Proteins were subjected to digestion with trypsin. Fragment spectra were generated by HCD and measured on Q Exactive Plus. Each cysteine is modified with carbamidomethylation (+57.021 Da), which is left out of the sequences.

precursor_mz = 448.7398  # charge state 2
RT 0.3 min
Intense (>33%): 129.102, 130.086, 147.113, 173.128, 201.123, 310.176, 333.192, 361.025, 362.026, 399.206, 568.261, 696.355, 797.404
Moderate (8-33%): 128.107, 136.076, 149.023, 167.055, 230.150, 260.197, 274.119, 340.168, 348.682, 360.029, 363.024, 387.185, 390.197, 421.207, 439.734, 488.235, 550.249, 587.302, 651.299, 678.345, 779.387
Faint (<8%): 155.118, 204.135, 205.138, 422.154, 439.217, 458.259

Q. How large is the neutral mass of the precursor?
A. Result 895.465 Da; calc: (m/z − 1.00728) × 2.

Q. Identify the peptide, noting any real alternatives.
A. VTKEEYK
Estimated confidence: 99%

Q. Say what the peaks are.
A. 797.404: y6, 696.355: y5, 129.102: y1-18, 147.113: y1, 399.206: y6^2, 173.128: a2, 568.261: y4, 310.176: y2, 201.123: b2, 130.086: y1-17, 348.682: y5^2, 550.249: y4-18, 340.168: y5-17^2, 230.150: TK internal, 488.235: TKEE internal, 390.197: y6-18^2, 421.207: y3-18, 439.734: prec-18^2, 678.345: y5-18, 387.185: KEE internal, 136.076: Imm-Y, 587.302: b5, 779.387: y6-18, 458.259: b4, 422.154: EEY internal, 439.217: y3

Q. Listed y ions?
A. y1, y2, y3, y4, y5 and y6.

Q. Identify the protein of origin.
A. ubiquitinyl hydrolase 1 (AXG93_2334s1170, A0A176W5H6), residues 483 to 489 (other genes whose proteins hold it: 1).

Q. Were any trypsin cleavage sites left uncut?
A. The peptide has 1, after K3.

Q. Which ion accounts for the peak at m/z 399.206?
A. The signal at m/z 399.206 corresponds to y6^2, namely the last 6 residues (TKEEYK), charge 2+.